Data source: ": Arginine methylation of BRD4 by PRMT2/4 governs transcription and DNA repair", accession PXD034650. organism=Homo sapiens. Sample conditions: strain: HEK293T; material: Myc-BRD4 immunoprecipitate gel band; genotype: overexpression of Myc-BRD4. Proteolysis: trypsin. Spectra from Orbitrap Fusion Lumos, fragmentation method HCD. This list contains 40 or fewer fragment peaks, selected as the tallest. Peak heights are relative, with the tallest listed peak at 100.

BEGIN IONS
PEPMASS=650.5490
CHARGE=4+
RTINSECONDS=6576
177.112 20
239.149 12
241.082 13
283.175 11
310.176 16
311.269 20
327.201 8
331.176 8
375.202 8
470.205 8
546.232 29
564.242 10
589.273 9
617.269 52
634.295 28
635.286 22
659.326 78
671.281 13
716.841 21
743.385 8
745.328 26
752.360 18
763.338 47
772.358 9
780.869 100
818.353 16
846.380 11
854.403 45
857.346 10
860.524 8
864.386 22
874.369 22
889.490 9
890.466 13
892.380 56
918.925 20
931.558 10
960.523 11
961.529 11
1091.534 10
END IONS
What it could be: {"EYRDAQEFGADVRLMFSNC[Carbamidomethyl]YK": "confident, 99%"}
Formula: C113H167N31O36S2
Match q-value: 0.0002
From protein: Bromodomain-containing protein 4 (BRD4, O60885)
Species: Homo sapiens
Precursor neutral mass: 2598.167 Da
Order taken from the database: E1-D4, A5-Q6, V12-M15, S17-N18, Y20-K21
Marked peaks:
| m/z | ion |
|---|---|
| 310.176 | y2 |
| 470.205 | y3 |
| 546.232 | b4-H2O |
| 564.242 | b4 |
| 617.269 | b5-H2O |
| 659.326 | y10++ |
| 671.281 | y5 |
| 716.841 | y11++ |
| 745.328 | b6-H2O |
| 752.360 | y12++ |
| 763.338 | b6 |
| 772.358 | y13-NH3++ |
| 780.869 | y13++ |
| 818.353 | y6 |
| 854.403 | y14++ |
| 864.386 | a7 |
| 874.369 | b7-H2O |
| 892.380 | b7 |
| 918.925 | y15++ |